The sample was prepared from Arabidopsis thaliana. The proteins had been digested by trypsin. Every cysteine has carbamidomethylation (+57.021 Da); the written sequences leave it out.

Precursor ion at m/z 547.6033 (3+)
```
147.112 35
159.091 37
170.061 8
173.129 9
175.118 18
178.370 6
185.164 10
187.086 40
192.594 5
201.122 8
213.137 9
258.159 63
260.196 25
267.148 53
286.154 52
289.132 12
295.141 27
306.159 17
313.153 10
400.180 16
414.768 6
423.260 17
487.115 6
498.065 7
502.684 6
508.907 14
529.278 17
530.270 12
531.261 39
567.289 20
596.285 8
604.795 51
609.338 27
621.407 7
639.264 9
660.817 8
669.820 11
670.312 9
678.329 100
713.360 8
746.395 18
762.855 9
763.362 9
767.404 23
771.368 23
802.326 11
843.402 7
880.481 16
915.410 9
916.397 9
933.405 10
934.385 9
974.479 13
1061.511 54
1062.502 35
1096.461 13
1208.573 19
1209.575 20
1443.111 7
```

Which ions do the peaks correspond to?
y1 (147.112), immonium W (159.091), a2 (258.159), y2 (260.196), int FF-CO (267.148), b2 (286.154), int FF (295.141), y3 (423.260), y8++ (531.261), y9-NH3++ (596.285), y9++ (604.795), y4 (609.338), y10-NH3++ (669.820), y10++ (678.329), y5 (746.395), y11-NH3++ (762.855), b6-H2O (763.362), y11++ (771.368), y7 (974.479), y8 (1061.511), y9 (1208.573), y9 13C (1209.575)

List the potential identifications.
{"VWFFSNNHWYLK": "99%"}

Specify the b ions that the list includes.
b2.

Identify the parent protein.
Elongator complex protein 1 (ELP1, Q9FNA4), residues 303 to 314; number of other genes with the same peptide: 4.

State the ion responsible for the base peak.
m/z 678.329 is y10++: the last 10 residues (FFSNNHWYLK), charge 2+.